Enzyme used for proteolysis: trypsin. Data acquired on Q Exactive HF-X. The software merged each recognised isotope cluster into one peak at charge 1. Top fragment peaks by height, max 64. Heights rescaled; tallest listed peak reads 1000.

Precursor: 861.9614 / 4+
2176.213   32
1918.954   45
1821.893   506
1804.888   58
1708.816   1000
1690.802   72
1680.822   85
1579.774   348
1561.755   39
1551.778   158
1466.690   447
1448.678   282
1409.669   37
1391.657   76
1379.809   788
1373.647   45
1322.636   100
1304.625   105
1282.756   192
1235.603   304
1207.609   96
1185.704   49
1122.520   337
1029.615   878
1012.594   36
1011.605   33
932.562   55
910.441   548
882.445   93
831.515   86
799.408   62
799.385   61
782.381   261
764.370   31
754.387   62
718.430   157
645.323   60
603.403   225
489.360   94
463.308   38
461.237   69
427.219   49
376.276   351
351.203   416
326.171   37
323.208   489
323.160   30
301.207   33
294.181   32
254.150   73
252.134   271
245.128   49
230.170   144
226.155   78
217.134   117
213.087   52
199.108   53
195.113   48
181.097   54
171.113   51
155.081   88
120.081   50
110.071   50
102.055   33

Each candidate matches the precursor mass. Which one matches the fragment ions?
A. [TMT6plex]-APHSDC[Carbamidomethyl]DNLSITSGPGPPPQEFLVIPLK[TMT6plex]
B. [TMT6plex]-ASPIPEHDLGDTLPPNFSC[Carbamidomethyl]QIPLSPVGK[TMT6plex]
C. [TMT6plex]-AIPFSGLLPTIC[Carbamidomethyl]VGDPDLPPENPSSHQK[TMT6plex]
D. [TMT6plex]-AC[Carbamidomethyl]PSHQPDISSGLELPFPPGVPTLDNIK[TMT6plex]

Answer D: [TMT6plex]-AC[Carbamidomethyl]PSHQPDISSGLELPFPPGVPTLDNIK[TMT6plex].

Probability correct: 99%
Peak annotations:
imm E	102.055
imm H	110.071
imm F	120.081
PG internal	155.081
GL internal	171.113
PT-H2O internal	181.097
PP internal	195.113
PT internal	199.108
PD internal	213.087
PF-CO internal	217.134
cleaved tag	230.170
PF internal	245.128
PPG internal	252.134
PGV internal	254.150
b1	301.207
PDI internal	326.171
y4-NH3++	351.203
y1	376.276
PTLD internal	427.219
b2	461.237
y2	489.360
y3	603.403
b4	645.323
y4	718.430
a5	754.387
b5-H2O	764.370
b5	782.381
y5	831.515
a6	882.445
b6	910.441
y6	932.562
y7-H2O	1011.605
y7-NH3	1012.594
y7	1029.615
b8	1122.520
y9	1185.704
a9	1207.609
b9	1235.603
y10	1282.756
b10-H2O	1304.625
b10	1322.636
y11	1379.809
b11-H2O	1391.657
b11	1409.669
b12-H2O	1448.678
b12	1466.690
a13	1551.778
b13-H2O	1561.755
b13	1579.774
a14	1680.822
b14-H2O	1690.802
b14	1708.816
b15-NH3	1804.888
b15	1821.893
b16	1918.954